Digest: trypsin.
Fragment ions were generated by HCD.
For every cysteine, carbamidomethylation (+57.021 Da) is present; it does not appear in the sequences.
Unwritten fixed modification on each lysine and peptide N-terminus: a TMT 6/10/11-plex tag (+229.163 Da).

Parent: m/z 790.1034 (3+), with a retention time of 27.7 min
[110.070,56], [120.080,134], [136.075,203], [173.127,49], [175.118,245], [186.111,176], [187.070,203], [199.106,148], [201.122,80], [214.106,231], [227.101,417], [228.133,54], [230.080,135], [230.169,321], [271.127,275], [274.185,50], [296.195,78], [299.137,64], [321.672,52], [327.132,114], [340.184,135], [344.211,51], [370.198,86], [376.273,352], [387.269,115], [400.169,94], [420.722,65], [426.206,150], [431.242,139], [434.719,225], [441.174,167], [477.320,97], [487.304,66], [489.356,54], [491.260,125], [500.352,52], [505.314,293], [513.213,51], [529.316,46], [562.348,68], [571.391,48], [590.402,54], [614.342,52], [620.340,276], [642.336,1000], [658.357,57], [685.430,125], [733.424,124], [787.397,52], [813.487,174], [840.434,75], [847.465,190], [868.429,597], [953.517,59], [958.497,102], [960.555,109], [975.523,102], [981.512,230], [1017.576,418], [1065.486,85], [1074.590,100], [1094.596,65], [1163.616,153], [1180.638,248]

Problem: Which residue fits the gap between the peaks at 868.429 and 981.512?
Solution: The residue matching the gap of 113.083 is leucine or isoleucine (L/I), residue mass 113.084.

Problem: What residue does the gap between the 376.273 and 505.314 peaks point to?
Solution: It works out to 129.041, which fits glutamate (E) (residue mass 129.043).

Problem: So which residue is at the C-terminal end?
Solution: That is lysine (K).

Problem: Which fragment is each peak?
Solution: b4 642.336; b6 868.429; y1 376.273; intact tag 230.169; y2 505.314; y3 620.340; b7 981.512; y5 847.465; b9-H2O 1163.616; b2 431.242; internal PEL 340.184; y4 733.424; y6-NH3 958.497; y6 975.523; y7 1074.590; a6 840.434; y2-H2O 487.304; b8 1094.596; a7 953.517; a4 614.342; b1 344.211

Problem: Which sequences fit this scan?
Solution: NSPNPELLSLVQNLDEK (prob. 0.99)

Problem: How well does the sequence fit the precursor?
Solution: The error is -7.1 ppm relative to the theoretical m/z of 790.1090.

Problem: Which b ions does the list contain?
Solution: b1, b2, b4, b6, b7 and b8.

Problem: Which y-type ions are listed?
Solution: y1, y2, y3, y4, y5, y6 and y7.

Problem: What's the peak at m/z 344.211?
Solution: m/z 344.211 is due to b1, that is, the first residue (N), charge 1+.